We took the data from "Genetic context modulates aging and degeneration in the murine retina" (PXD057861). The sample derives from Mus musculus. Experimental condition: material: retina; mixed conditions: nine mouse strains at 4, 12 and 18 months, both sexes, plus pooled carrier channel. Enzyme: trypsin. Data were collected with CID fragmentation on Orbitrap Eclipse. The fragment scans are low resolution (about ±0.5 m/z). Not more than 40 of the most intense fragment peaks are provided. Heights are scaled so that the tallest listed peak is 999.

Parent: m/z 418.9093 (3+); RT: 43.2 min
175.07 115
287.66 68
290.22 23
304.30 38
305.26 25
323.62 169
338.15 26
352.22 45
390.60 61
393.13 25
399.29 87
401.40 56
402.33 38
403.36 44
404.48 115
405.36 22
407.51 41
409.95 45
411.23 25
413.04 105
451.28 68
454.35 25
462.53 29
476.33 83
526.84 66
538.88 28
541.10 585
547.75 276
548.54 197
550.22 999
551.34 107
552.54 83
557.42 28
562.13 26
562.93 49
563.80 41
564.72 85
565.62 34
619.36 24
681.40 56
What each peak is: 541.10 [b6^2]; 175.07 [y1]; 413.04 [parent-H2O^3]; 476.33 [b5^2]; 451.28 [y3]; 681.40 [y5]; 304.30 [y2]; 557.42 [b2-NH3]
What it could be:
- (tmtpro)-LRETFER (confidence 0.95)
Mods: a TMTpro tag on the N-terminus
Chemical formula: C49[13C]7H92N14[15N]2O16
Calculated mass: 1253.7053 Da
Mass error: +0.6 ppm
Bonds covered: 4 of 6
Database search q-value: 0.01
Source protein: WW domain-binding protein 11 (Wbp11, Q923D5)
Protein's organism: Mus musculus
Observed mass: 1253.706 Da